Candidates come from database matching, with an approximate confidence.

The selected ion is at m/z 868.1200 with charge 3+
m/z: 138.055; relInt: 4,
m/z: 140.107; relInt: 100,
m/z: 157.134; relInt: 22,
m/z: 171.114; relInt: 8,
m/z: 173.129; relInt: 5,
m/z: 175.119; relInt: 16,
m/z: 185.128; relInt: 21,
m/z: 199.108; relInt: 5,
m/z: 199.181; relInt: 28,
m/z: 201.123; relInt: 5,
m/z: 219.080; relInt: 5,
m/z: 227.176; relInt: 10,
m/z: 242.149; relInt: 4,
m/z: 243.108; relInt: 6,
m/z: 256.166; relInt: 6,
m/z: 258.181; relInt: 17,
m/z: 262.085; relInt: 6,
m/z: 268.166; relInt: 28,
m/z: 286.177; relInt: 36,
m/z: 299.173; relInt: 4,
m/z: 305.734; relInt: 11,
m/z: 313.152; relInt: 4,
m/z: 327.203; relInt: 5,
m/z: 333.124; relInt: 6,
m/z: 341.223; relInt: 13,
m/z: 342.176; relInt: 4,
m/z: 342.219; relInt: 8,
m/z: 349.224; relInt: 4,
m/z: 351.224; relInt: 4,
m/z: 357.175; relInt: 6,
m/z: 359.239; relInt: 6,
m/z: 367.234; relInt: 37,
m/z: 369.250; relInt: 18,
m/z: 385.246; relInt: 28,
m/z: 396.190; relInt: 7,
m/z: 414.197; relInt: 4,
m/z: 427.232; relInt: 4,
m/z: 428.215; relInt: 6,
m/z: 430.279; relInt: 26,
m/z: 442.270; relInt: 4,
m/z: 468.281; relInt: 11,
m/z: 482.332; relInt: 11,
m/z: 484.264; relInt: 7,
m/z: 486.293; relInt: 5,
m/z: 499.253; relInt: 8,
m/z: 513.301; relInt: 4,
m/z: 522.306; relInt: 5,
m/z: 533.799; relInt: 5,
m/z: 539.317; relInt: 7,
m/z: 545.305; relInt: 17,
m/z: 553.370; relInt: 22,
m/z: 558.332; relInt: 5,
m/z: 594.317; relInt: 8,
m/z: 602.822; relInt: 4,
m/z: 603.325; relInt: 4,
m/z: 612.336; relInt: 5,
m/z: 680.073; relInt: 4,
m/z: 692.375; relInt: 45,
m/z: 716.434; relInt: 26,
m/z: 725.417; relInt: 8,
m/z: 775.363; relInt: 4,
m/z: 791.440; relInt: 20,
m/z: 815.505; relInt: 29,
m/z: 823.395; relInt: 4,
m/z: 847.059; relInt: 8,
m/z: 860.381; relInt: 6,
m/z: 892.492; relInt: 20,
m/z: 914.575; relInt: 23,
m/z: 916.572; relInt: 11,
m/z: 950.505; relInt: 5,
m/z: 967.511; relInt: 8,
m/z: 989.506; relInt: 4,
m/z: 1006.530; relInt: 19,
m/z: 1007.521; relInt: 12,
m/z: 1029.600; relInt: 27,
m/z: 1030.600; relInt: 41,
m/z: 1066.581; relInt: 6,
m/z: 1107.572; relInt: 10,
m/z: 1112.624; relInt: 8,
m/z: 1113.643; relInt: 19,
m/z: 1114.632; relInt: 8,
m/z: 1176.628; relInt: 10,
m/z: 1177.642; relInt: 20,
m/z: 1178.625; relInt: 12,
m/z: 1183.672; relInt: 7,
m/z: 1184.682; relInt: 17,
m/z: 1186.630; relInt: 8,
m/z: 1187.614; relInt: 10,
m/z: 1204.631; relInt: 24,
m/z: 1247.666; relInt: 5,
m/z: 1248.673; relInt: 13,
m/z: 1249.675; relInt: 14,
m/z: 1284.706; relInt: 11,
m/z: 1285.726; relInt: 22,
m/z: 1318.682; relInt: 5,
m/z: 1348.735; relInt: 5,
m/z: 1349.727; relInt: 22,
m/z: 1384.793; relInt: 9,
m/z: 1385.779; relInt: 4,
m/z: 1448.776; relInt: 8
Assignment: LIGDAAK(prop)NQVAM(ox)NPTNTVFDAK(prop)R - 90%
Modifications: propionylation on K7, oxidation on M12 and propionylation on K22 | Calculated monoisotopic mass: 2601.3221 Da | Precursor mass error: +6.2 ppm | Matched intensity: 29% | Backbone bonds with an ion: 15 of 22 | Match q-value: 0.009 | Protein: Heat shock cognate 71 kDa protein (HSPA8, P11142) | Measured neutral mass: 2601.338 Da
Fragment assignments: 175.12 -> y1; 199.18 -> a2; 227.18 -> b2; 299.17 -> int QVA; 313.15 -> int NPT; 327.20 -> int AAK(prop); 333.12 -> int AM(ox)N; 342.18 -> int NQV; 342.22 -> y2-NH3; 357.18 -> int IGDA; 359.24 -> y2; 414.20 -> int PTNT; 427.23 -> int K(prop)NQ; 430.28 -> y3; 484.26 -> b9²⁺; 533.80 -> b10²⁺; 545.31 -> y4; 594.32 -> y10-NH3²⁺; 602.82 -> y10²⁺; 603.33 -> y10²⁺ isotope; 692.38 -> y5; 725.42 -> b7; 791.44 -> y6; 892.49 -> y7; 950.51 -> b9-NH3; 967.51 -> b9; 989.51 -> y8-NH3; 1006.53 -> y8; 1066.58 -> b10; 1107.57 -> y9; 1186.63 -> y10-H2O; 1187.61 -> y10-NH3; 1204.63 -> y10; 1318.68 -> y11

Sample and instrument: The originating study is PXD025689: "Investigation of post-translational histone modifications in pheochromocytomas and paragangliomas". organism=Homo sapiens. Conditions of this sample: extract: histone enrichment, propionylation and phenyl isocyanate derivatisation. The digestion used trypsin. Spectrometer: Q Exactive HF.